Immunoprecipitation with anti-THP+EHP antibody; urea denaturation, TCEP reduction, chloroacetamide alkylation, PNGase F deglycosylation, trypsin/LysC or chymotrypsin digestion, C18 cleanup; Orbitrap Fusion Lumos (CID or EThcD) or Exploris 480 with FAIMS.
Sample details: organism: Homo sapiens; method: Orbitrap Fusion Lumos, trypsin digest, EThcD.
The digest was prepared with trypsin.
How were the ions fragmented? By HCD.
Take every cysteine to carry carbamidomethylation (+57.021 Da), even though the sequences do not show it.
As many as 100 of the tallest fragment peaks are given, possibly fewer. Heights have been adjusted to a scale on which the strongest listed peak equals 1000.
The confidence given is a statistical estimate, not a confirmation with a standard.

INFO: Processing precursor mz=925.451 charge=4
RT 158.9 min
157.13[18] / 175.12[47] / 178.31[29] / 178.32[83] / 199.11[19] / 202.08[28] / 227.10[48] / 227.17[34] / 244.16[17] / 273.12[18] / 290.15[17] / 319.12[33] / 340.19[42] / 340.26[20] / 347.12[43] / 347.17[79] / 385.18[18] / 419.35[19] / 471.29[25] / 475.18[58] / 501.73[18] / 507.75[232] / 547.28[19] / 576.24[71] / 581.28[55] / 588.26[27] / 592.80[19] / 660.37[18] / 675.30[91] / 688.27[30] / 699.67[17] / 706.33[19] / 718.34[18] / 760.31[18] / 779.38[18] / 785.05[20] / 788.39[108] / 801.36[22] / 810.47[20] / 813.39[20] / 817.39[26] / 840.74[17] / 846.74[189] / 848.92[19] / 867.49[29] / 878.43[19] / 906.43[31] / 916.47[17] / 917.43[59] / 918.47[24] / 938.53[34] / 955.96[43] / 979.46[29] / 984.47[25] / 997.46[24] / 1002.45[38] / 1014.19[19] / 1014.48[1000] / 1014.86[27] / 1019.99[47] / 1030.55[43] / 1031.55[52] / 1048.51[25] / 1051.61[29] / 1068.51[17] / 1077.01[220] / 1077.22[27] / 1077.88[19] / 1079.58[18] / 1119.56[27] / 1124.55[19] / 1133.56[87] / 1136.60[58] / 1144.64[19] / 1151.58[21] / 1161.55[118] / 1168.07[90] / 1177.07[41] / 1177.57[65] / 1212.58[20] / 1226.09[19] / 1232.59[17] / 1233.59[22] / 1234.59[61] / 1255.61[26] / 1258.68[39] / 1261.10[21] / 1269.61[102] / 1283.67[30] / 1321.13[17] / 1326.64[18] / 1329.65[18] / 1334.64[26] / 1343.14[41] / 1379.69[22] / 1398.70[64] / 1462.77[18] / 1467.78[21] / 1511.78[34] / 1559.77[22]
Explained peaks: y1 = 175.12, y2 = 290.15, y3 = 347.17, y5 = 576.24, y6 = 675.30, y7 = 788.39, y8 = 917.43, y9 = 1014.48, y9²⁺ = 507.75, y10 = 1161.55, y10²⁺ = 581.28, y11 = 1232.59, b2 = 347.12, b3 = 475.18, b4 = 588.26, b6 = 760.31, b8 = 1002.45, b8²⁺ = 501.73, b10 = 1212.58, b13 = 1559.77, b14²⁺ = 848.92, b15²⁺ = 906.43, b16²⁺ = 955.96, b17²⁺ = 984.47, b18²⁺ = 1019.99, b19²⁺ = 1048.51, b20²⁺ = 1077.01, b20³⁺ = 718.34, b21²⁺ = 1133.56, b22²⁺ = 1177.07, b22³⁺ = 785.05, b24²⁺ = 1269.61, b24³⁺ = 846.74, b25²⁺ = 1343.14, y2-NH3 = 273.12, y9-NH3 = 997.46, b20-NH3²⁺ = 1068.51, b21-H2O²⁺ = 1124.55, b22-H2O²⁺ = 1168.07, b24-NH3²⁺ = 1261.10, b25-NH3²⁺ = 1334.64, a2 = 319.12, precursor³⁺ = 1233.59, int PE-CO = 199.11, int SN = 202.08, int PE = 227.10, int PEL = 340.19, b22²⁺ isotope = 1177.57
Proposed peptide: CWQLGDKNPISFIHDVGAGGLSNAFPELVNDGDR
Estimated confidence: 99%
Close rivals: none found
Monoisotopic mass: 3697.7583 Da
Explained intensity: 71%
Bonds covered: 26 of 33
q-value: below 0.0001
Order taken from the database: C1-W2, G5-D6, K7-N8, P9-I10, S11-I13, N30-D31